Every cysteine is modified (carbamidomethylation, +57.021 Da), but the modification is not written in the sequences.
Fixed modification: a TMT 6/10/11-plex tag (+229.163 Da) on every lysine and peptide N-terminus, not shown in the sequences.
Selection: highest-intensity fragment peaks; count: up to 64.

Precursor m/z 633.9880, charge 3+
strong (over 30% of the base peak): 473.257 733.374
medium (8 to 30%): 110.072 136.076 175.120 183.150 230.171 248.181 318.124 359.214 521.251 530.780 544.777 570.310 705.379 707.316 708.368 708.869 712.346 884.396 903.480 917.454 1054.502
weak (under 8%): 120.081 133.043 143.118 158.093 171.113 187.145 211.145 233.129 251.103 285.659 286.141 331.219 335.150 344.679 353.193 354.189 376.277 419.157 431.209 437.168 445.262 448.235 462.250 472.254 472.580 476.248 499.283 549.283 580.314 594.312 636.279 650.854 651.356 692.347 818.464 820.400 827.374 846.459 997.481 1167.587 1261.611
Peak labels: {"133.043": "imm C(cam)", "136.076": "imm Y", "143.118": "int. IG-CO", "158.093": "y1-NH3", "171.113": "int. IG", "175.120": "y1", "230.171": "whole tag", "286.141": "int. LGN[Deamidated]", "318.124": "y2-NH3", "331.219": "a1", "335.150": "y2", "359.214": "b1", "431.209": "y3-NH3", "437.168": "int. GN[Deamidated]YT", "445.262": "a2", "448.235": "y3", "473.257": "b2", "549.283": "y4", "570.310": "b3", "705.379": "a4", "712.346": "y5", "733.374": "b4", "818.464": "a5", "827.374": "y6", "846.459": "b5", "884.396": "y7", "903.480": "b6", "997.481": "y8", "1054.502": "y9", "1167.587": "y10"}
Likeliest peptide: ENPYIGLGN[Deamidated]YTLCR, high
PTMs: deamidation on N9; Chemical formula: C81[13C]4H131N20[15N]O26S; Share of listed intensity explained: 61%; Backbone bonds with an ion: 13 of 13; Source protein: Anoctamin-6 (Ano6, Q6P9J9); Position in protein: 795-808; Neutral mass: 1898.942 Da

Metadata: The origin of the sample is Mus musculus. Sample conditions: strain: C57BL/6J; material: pancreatic islets.